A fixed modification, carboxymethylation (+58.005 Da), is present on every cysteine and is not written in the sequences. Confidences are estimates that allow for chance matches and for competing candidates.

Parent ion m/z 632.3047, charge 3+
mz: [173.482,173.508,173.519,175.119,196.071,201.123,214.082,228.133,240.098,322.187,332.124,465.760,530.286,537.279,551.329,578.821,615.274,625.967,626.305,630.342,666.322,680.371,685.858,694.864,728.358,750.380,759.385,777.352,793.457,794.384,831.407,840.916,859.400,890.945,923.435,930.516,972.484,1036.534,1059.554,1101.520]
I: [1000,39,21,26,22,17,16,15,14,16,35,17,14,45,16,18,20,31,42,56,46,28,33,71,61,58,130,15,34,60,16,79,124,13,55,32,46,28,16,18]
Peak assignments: [(175.119, "y1 +R"), (322.187, "y2 +F"), (537.279, "y4 +SQ"), (666.322, "y5 +E"), (794.384, "y6 +Q"), (615.274, "b5"), (728.358, "b6 +L"), (859.400, "b7 +M"), (972.484, "b8 +L"), (1101.520, "b9 +E"), (777.352, "y6-NH3"), (831.407, "a7"), (626.305, "prec-H2O³⁺")]
Candidate: DRVEDLMLEQESQFR - secure, 99%
Modifications: none; Chemical formula: C79H127N23O29S; Error: +1.7 ppm; Intensity explained: 22%; Residues whose order the peaks leave open: D1-D5, S12-Q13

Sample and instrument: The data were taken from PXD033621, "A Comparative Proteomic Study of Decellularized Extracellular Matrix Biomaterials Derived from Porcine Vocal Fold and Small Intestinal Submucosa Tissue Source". Sample from Sus scrofa. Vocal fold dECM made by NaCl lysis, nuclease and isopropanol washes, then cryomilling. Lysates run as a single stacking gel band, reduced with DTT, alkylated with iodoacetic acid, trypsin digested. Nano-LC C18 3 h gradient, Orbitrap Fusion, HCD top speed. Sample details: material: vocal fold; treatment: native (not decellularized). Cleaved with trypsin. Instrument = Orbitrap Fusion.